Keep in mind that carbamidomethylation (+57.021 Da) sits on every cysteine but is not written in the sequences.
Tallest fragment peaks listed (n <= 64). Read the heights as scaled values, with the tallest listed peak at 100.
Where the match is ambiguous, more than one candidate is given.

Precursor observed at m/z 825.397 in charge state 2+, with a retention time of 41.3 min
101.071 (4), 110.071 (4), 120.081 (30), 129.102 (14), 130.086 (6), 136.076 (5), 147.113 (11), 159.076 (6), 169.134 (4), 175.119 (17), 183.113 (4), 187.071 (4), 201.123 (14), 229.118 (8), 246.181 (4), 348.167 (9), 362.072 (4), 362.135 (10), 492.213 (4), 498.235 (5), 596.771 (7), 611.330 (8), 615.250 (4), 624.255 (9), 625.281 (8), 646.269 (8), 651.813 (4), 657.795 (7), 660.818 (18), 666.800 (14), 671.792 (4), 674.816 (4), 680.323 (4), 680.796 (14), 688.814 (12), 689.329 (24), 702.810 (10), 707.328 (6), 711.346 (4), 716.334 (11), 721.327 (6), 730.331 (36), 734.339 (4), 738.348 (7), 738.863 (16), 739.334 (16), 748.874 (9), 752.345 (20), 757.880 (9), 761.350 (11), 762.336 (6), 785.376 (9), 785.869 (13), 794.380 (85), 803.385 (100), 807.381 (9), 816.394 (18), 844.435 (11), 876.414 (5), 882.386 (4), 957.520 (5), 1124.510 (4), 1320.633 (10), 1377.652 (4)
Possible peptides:
1. EVTPVELPNCNLVK with a calcium ion in place of two protons (+37.947 Da); the site is not settled (confidence 75%)
Identified fragments:
  147.113 y1
  246.181 y2
  844.435 y7
  957.520 y8
  1124.510 y9
  1320.633 y11
  660.818 y11^2
  711.346 y12^2
  229.118 b2
  129.102 y1-H2O
  130.086 y1-NH3
  651.813 y11-H2O^2
  201.123 a2
  816.394 precursor-H2O^2

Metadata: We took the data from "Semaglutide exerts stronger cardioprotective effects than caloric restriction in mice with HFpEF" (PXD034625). The sample was prepared from Mus musculus. Sample details: material: blood plasma. The sample was digested using trypsin. The technique used to fragment the peptides was HCD.